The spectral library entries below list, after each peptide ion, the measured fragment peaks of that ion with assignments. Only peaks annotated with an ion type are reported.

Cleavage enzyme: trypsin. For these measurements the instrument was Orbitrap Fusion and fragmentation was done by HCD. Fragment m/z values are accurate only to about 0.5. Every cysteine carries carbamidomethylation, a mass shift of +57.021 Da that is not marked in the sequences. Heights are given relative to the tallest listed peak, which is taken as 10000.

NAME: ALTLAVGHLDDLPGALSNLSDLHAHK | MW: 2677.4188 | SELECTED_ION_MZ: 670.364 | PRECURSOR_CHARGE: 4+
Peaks
157.04 ... 3870 (a2)
185.15 ... 2151 (b2)
286.15 ... 1481 (b3)
487.43 ... 3335 (y14+++)
618.03 ... 1511 (y11++)
653.31 ... 1455 (y12++)
665.85 ... 1903 (prec-H2O++++)
713.95 ... 1476 (b15-H2O++)
730.58 ... 5864 (y14++)
807.36 ... 2688 (y7)
869.76 ... 10000 (y25+++)
920.41 ... 2186 (y8)
958.39 ... 1277 (y18++)
1034.55 ... 1344 (y9)
1106.46 ... 1708 (b11)
1121.40 ... 2428 (y10)
1122.46 ... 1538 (y10 M+1)
1219.74 ... 1514 (b12)
$$$$
Estimated confidence: confident, 99%